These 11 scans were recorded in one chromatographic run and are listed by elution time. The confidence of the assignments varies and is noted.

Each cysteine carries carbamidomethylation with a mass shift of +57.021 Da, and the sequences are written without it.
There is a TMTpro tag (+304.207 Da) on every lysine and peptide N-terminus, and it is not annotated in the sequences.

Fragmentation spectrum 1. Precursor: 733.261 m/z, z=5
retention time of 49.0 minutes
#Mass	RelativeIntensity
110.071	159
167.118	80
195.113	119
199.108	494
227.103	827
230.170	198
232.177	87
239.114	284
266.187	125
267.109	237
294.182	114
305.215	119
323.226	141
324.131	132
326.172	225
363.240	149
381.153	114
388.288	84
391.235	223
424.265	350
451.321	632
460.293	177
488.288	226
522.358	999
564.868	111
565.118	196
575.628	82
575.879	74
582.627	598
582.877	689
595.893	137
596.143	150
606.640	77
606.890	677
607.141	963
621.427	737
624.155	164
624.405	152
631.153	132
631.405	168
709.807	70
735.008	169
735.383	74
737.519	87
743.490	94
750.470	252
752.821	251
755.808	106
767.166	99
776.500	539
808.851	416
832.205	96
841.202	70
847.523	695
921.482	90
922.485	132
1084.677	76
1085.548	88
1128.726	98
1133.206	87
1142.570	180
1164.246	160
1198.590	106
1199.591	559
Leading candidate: KVVTKPKEEAPPPPVPEVAK selected as M+1 (confident, 99%)
Share of listed intensity explained: 40% | Bonds covered: 12 of 19
Fragment annotation: 294.182 = internal PPV | 305.215 = whole tag | 326.172 = internal VPE | 391.235 = internal PPPV | 424.265 = y5(2+) | 451.321 = y1 | 488.288 = internal PPPPV | 522.358 = y2 | 621.427 = y3 | 709.807 = b8(3+) | 735.008 = b5(2+) | 737.519 = b1 | 750.470 = y4 | 752.821 = b9(3+) | 776.500 = b10(3+) | 808.851 = b11(3+) | 841.202 = b12(3+) | 847.523 = y5 | 1128.726 = b9(2+) | 1164.246 = b10(2+)

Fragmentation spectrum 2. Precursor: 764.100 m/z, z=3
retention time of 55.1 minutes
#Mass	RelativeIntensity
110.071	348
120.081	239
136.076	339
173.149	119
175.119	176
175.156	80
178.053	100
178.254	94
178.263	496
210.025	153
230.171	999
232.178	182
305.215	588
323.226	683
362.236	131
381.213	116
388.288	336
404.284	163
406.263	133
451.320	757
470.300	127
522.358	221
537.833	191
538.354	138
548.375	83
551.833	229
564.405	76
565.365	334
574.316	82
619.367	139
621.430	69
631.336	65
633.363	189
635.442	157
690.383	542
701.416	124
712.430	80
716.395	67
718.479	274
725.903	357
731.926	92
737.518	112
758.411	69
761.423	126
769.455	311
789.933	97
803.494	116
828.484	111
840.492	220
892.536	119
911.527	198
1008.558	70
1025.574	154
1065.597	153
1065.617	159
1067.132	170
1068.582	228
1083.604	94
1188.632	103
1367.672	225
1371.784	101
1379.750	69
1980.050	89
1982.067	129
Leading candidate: KW[+15.9949]YYNAAGFNK (leaning, 75%) or another sequence or form (doubtful, 25%)
Fragment annotation: 120.081 = immonium F | 136.076 = immonium Y | 305.215 = whole tag | 451.320 = y1 | 470.300 = b2(2+) | 551.833 = b3(2+) | 565.365 = y2 | 633.363 = b4(2+) | 690.383 = b5(2+) | 712.430 = y3 | 725.903 = b6(2+) | 737.518 = b1 | 761.423 = b7(2+) | 769.455 = y4 | 789.933 = b8(2+) | 840.492 = y5 | 911.527 = y6 | 1025.574 = y7 | 1188.632 = y8 | 1379.750 = b5

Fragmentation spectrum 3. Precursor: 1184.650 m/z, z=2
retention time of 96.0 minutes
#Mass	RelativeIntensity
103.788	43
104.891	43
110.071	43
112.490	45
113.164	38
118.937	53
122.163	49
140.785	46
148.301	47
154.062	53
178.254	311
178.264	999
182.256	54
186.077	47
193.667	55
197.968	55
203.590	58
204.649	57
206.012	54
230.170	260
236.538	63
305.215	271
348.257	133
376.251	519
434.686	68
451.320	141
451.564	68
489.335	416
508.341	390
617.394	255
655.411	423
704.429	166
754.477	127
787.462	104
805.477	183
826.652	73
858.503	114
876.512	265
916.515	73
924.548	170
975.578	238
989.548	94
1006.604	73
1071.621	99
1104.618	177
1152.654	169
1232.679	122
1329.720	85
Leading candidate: ALQSTAVEQFSM[+15.9949]VFGK selected as M+1 (confident, 99%)
Share of listed intensity explained: 58% | Bonds covered: 13 of 15
Fragment annotation: 305.215 = whole tag | 348.257 = a1 | 376.251 = b1 | 451.320 = y1 | 489.335 = b2 | 508.341 = y2 | 617.394 = b3 | 655.411 = y3 | 704.429 = b4 | 754.477 = y4 | 787.462 = b5-H2O | 805.477 = b5 | 858.503 = b6-H2O | 876.512 = b6 | 924.548 = y6-CH4SO | 975.578 = b7 | 1071.621 = y7-CH4SO | 1104.618 = b8 | 1232.679 = b9

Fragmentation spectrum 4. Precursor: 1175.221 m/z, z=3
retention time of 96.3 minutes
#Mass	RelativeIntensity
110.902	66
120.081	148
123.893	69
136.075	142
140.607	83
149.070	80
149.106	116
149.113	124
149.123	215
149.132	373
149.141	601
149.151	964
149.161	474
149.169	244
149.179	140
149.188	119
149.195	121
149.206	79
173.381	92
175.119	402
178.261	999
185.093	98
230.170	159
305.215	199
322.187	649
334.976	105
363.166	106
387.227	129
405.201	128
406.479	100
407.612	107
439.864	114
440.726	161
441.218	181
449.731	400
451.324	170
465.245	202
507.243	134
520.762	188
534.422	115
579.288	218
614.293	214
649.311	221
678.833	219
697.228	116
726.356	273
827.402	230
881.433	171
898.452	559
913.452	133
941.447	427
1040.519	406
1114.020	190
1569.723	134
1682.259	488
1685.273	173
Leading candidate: CNFTNVQETYFEVTELTEDQRYEFR selected as M+1 (confident, 99%)
Share of listed intensity explained: 43% | Bonds covered: 12 of 24
Fragment annotation: 120.081 = immonium F | 136.075 = immonium Y | 175.119 = y1 | 305.215 = whole tag | 322.187 = y2 | 363.166 = internal NFT | 440.726 = y6-H2O(2+) | 441.218 = y6-NH3(2+) | 449.731 = y6(2+) | 465.245 = b1 | 507.243 = y7(2+) | 579.288 = b2 | 614.293 = y4 | 678.833 = y10(2+) | 726.356 = b3 | 827.402 = b4 | 881.433 = y6-NH3 | 898.452 = y6 | 913.452 = a5 | 941.447 = b5 | 1040.519 = b6 | 1569.723 = y12-NH3

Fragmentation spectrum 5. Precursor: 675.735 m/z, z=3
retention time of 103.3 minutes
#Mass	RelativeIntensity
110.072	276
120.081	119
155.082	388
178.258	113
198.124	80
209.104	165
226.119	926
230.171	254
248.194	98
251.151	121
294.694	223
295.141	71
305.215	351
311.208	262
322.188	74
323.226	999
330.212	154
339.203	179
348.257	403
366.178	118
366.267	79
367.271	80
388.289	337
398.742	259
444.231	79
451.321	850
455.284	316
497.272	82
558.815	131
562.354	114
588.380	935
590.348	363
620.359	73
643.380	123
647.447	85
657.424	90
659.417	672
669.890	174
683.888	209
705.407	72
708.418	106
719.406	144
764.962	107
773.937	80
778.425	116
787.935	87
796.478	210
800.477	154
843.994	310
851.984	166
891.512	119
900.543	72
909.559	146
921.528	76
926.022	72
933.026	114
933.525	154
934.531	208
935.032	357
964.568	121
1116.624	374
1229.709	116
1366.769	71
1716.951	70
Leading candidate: PGALSALSDLHAHK (tentative, 55%) or another sequence or form (tentative, 45%)
Fragment annotation: 110.072 = immonium H | 294.694 = y2(2+) | 305.215 = whole tag | 322.188 = internal LHA | 330.212 = y3(2+) | 366.178 = internal DLH | 398.742 = y4(2+) | 451.321 = y1 | 455.284 = y5(2+) | 588.380 = y2 | 659.417 = y3 | 683.888 = b11(2+) | 719.406 = b12(2+) | 787.935 = b13(2+) | 796.478 = y4 | 909.559 = y5 | 1116.624 = b9 | 1229.709 = b10 | 1366.769 = b11

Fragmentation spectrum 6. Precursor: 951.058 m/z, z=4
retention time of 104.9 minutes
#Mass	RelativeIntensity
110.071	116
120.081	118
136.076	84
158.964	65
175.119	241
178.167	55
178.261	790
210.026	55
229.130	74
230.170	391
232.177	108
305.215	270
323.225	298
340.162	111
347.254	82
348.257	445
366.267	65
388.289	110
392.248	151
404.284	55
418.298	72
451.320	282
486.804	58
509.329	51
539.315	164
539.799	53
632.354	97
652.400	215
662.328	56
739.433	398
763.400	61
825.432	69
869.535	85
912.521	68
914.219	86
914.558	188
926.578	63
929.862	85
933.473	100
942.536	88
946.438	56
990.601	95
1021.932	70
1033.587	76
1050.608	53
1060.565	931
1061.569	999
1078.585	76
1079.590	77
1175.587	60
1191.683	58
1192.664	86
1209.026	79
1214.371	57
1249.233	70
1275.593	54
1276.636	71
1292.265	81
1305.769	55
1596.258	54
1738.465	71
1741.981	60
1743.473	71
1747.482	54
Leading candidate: SFLSPNQILKLEIKTDPSIMGGMIVR selected as M+1 (fairly confident, 90%)
Share of listed intensity explained: 46% | Bonds covered: 12 of 25
Fragment annotation: 120.081 = immonium F | 175.119 = y1 | 305.215 = whole tag | 340.162 = internal PNQ | 392.248 = b1 | 539.315 = b2 | 632.354 = y6 | 652.400 = b3 | 739.433 = b4 | 763.400 = y7 | 914.219 = b16(3+) | 914.558 = b16(3+) isotope | 1060.565 = y10 | 1061.569 = b7-NH3 | 1078.585 = b7 | 1079.590 = b7 isotope | 1175.587 = y11 | 1191.683 = b8 | 1276.636 = y12

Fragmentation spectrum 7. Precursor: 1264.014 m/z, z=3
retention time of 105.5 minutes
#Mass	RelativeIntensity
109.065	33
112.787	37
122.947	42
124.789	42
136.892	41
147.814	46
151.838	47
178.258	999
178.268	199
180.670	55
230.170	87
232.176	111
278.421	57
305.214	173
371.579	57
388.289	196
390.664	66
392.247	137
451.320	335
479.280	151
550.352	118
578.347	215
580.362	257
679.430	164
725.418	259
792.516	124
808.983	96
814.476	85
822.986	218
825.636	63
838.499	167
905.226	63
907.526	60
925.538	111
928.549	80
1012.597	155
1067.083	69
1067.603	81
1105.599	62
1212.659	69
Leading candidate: SSVFLSWTKPIYDGGCEIQ[+0.9840]GYIVEK (tentative, 60%) or SSVFLSWTKPIYDGGCEIQGYIVEK selected as M+1 (doubtful, 30%)
Either deamidation, or the instrument picked a heavier isotope.
Fragment annotation for the leading candidate: 305.214 = whole tag | 392.247 = b1 | 451.320 = y1 | 479.280 = b2 | 550.352 = a3 | 578.347 = b3 | 580.362 = y2 | 679.430 = y3 | 725.418 = b4 | 792.516 = y4 | 814.476 = b9-NH3(2+) | 822.986 = b9(2+) | 838.499 = b5 | 907.526 = b6-H2O | 925.538 = b6 | 1012.597 = y6 | 1212.659 = b8

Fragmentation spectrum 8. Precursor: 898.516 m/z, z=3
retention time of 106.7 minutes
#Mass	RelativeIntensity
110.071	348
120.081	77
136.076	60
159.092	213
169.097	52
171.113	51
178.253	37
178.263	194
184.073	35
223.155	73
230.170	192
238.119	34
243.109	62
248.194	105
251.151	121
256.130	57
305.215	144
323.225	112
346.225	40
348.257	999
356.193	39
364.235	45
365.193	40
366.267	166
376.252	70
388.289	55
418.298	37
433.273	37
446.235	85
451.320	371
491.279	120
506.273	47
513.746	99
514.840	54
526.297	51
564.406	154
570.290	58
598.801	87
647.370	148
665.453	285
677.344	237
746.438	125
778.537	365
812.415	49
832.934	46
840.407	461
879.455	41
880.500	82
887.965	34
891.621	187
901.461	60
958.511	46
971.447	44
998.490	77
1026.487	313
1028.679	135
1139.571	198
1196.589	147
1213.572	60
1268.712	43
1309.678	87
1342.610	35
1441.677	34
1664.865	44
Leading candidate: ADGEYWLGLQNLHLLTLK selected as M+1 (confident, 99%)
Share of listed intensity explained: 70% | Bonds covered: 14 of 17
Fragment annotation: 110.071 = immonium H | 136.076 = immonium Y | 159.092 = immonium W | 171.113 = internal LG | 223.155 = internal LH-CO | 243.109 = internal QN | 251.151 = internal LH | 305.215 = whole tag | 348.257 = a1 | 356.193 = internal LQN | 364.235 = internal LHL | 365.193 = internal NLH | 376.252 = b1 | 451.320 = y1 | 491.279 = b2 | 514.840 = y6(2+) | 564.406 = y2 | 665.453 = y3 | 677.344 = b4 | 778.537 = y4 | 812.415 = a5 | 840.407 = b5 | 891.621 = y5 | 901.461 = b13(2+) | 998.490 = a6 | 1026.487 = b6 | 1028.679 = y6 | 1139.571 = b7 | 1196.589 = b8 | 1309.678 = b9 | 1664.865 = b12

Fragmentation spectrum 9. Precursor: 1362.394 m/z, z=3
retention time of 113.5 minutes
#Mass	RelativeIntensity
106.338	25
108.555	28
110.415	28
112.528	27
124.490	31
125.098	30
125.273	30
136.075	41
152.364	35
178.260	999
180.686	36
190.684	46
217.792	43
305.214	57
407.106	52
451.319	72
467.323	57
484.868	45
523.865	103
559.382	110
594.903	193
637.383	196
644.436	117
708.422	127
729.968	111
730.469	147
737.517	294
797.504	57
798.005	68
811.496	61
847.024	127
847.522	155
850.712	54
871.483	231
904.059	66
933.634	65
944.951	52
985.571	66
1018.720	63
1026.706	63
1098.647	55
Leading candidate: KPVIAAVNGYALGGGCELAMMCDIIYAGEK selected as M+1 (fairly confident, 90%)
Share of listed intensity explained: 54% | Bonds covered: 13 of 29
Fragment annotation: 136.075 = immonium Y | 305.214 = whole tag | 407.106 = internal MCD | 451.319 = y1 | 467.323 = b3(2+) | 523.865 = b4(2+) | 559.382 = b5(2+) | 594.903 = b6(2+) | 637.383 = y3 | 644.436 = b7(2+) | 708.422 = y4 | 729.968 = b9(2+) | 730.469 = b9(2+) isotope | 737.517 = b1 | 811.496 = b10(2+) | 847.024 = b11(2+) | 847.522 = b11(2+) isotope | 871.483 = y5 | 933.634 = b3

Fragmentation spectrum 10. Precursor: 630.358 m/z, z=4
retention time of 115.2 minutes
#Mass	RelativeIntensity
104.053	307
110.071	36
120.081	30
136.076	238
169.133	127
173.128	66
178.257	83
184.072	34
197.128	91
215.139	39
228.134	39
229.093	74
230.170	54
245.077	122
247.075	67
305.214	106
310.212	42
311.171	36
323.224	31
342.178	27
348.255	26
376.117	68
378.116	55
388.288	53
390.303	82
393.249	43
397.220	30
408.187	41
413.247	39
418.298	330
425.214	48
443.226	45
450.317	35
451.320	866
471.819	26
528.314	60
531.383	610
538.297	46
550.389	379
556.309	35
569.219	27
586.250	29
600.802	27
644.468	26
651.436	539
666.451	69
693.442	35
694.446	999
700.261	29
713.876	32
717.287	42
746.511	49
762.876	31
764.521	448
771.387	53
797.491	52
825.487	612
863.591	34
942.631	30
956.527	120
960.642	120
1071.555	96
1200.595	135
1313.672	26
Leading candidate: ILYMMDEINNP[+15.9949]VLTVK selected as M+1 (confident, 99%)
Share of listed intensity explained: 81% | Bonds covered: 13 of 15
Fragment annotation: 104.053 = immonium M | 136.076 = immonium Y | 197.128 = internal LT-H2O | 215.139 = internal LT | 228.134 = internal IN | 229.093 = internal NN | 245.077 = internal DE | 247.075 = internal MD | 305.214 = whole tag | 342.178 = internal INN | 376.117 = internal MDE | 378.116 = internal MMD | 390.303 = a1 | 418.298 = b1 | 451.320 = y1 | 531.383 = b2 | 550.389 = y2 | 651.436 = y3 | 666.451 = a3 | 694.446 = b3 | 746.511 = y4-H2O | 764.521 = y4 | 797.491 = a4 | 825.487 = b4 | 863.591 = y5 | 956.527 = b5 | 1071.555 = b6 | 1200.595 = b7 | 1313.672 = b8

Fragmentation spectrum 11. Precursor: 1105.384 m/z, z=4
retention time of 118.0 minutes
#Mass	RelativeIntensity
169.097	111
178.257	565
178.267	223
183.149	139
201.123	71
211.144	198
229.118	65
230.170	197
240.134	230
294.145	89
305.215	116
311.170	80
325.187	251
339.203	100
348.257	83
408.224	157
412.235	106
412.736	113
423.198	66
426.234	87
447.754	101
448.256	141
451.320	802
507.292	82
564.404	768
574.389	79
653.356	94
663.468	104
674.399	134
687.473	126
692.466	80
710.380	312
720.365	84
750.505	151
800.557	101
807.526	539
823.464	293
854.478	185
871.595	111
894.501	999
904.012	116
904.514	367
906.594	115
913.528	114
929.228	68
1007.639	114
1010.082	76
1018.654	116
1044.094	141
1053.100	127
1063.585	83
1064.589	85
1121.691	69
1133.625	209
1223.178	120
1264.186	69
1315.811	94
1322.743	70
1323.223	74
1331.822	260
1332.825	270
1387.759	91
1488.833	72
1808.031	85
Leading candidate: NSFGLAPAAPLQVHVPLSPN[+0.9840]QTVEISLPLNTVGSVLK selected as M+1 (tentative, 55%) or NSFGLAPAAPLQVHVPLSPNQTVEISLPLNTVGSVLK selected as M+2 (doubtful, 15%) or NSFGLAPAAPLQVHVPLSPNQ[+0.9840]TVEISLPLNTVGSVLK selected as M+1 (doubtful, 10%) or NSFGLAPAAPLQ[+0.9840]VHVPLSPNQTVEISLPLNTVGSVLK selected as M+1 (doubtful, 5%)
Either deamidation, or the instrument picked a heavier isotope.
Fragment annotation for the leading candidate: 169.097 = internal AP | 183.149 = internal PL-CO | 201.123 = internal LS | 211.144 = internal PL | 229.118 = internal VE | 240.134 = internal APA | 305.215 = whole tag | 311.170 = internal APAA | 325.187 = internal PLN | 339.203 = internal PLQ | 426.234 = internal PLNT | 451.320 = y1 | 564.404 = y2 | 653.356 = b3 | 663.468 = y3 | 674.399 = internal PLQVHV | 710.380 = b4 | 750.505 = y4 | 807.526 = y5 | 823.464 = b5 | 854.478 = b14(2+) | 894.501 = b6 | 904.012 = b15(2+) | 904.514 = b15(2+) isotope | 906.594 = y6 | 1007.639 = y7 | 1044.094 = b18-NH3(2+) | 1121.691 = y8 | 1133.625 = b9 | 1264.186 = b22-H2O(2+) | 1331.822 = y10 | 1332.825 = y10 isotope

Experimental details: Source organism: Mus musculus. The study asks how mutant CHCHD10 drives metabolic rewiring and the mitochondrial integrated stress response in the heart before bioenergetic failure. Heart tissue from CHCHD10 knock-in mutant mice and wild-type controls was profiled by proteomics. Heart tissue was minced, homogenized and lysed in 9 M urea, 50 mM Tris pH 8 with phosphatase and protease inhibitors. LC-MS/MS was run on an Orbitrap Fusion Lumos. Sample conditions: material: heart. Protease: trypsin. Instrument used: Orbitrap Fusion Lumos. Fragmentation used: HCD.